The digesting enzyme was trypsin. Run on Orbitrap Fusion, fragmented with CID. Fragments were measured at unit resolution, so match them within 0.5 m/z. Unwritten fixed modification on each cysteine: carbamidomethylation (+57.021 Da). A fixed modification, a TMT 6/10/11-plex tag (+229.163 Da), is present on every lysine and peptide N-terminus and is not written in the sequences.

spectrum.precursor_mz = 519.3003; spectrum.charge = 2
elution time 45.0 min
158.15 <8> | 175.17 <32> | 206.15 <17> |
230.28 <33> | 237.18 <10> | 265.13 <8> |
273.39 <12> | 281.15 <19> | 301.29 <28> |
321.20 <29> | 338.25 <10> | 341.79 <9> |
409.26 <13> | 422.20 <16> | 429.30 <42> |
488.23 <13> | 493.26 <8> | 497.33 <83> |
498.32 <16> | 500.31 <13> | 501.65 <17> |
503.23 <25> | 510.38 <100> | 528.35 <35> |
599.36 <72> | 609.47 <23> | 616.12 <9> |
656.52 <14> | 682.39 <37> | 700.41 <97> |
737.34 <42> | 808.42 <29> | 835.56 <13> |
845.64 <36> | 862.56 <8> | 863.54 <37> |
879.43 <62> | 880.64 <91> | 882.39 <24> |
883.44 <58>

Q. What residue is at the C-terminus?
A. R, that is, arginine.

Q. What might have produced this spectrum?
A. AQVATYR 99%

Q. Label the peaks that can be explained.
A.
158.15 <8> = y1-NH3 | 175.17 <32> = y1 | 206.15 <17> = n/a |
230.28 <33> = n/a | 237.18 <10> = n/a | 265.13 <8> = n/a |
273.39 <12> = a1 | 281.15 <19> = n/a | 301.29 <28> = b1 |
321.20 <29> = y2-NH3 | 338.25 <10> = y2 | 341.79 <9> = n/a |
409.26 <13> = n/a | 422.20 <16> = y3-NH3 | 429.30 <42> = b2 |
488.23 <13> = n/a | 493.26 <8> = y4-NH3 | 497.33 <83> = n/a |
498.32 <16> = n/a | 500.31 <13> = a3 | 501.65 <17> = n/a |
503.23 <25> = n/a | 510.38 <100> = n/a | 528.35 <35> = b3 |
599.36 <72> = b4 | 609.47 <23> = y5 | 616.12 <9> = n/a |
656.52 <14> = n/a | 682.39 <37> = n/a | 700.41 <97> = b5 |
737.34 <42> = y6 | 808.42 <29> = n/a | 835.56 <13> = a6 |
845.64 <36> = n/a | 862.56 <8> = n/a | 863.54 <37> = b6 |
879.43 <62> = n/a | 880.64 <91> = n/a | 882.39 <24> = n/a |
883.44 <58> = n/a

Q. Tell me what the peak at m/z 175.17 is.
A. That's y1 at m/z 175.17, in other words the last residue (R), charge 1+.